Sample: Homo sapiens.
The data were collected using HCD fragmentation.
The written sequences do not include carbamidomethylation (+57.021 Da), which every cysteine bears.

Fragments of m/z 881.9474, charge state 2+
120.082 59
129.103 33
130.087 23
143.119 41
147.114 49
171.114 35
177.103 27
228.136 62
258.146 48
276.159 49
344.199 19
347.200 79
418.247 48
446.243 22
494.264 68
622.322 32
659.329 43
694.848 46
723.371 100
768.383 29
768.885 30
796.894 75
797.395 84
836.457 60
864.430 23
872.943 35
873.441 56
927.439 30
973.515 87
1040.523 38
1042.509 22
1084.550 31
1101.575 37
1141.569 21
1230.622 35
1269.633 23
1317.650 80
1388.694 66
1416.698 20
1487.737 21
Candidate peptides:
  GLGFASEQHLTQFAEK	0.99
Molecular formula: C79H119N21O25; Precursor mass error: +6.6 ppm; Intensity explained: 91%; Taxon: Homo sapiens; Precursor neutral mass: 1761.880 Da; Residues the ladder does not order: G1-L2
What each peak is: 147.114 (y1), 276.159 (y2), 494.264 (y4), 622.322 (y5), 723.371 (y6), 836.457 (y7), 973.515 (y8), 1101.575 (y9), 1230.622 (y10), 1317.650 (y11), 659.329 (y11(2+)), 1388.694 (y12), 694.848 (y12(2+)), 768.383 (y13(2+)), 796.894 (y14(2+)), 171.114 (b2), 228.136 (b3), 446.243 (b5), 927.439 (b9), 1040.523 (b10), 1141.569 (b11), 1269.633 (b12), 1416.698 (b13), 1487.737 (b14), 129.103 (y1-H2O), 130.087 (y1-NH3), 258.146 (y2-H2O), 1084.550 (y9-NH3), 143.119 (a2), 418.247 (a5), 872.943 (prec-H2O(2+)), 873.441 (prec-NH3(2+)), 120.082 (Imm-F), 768.885 (y13(2+) M+1), 797.395 (y14(2+) M+1)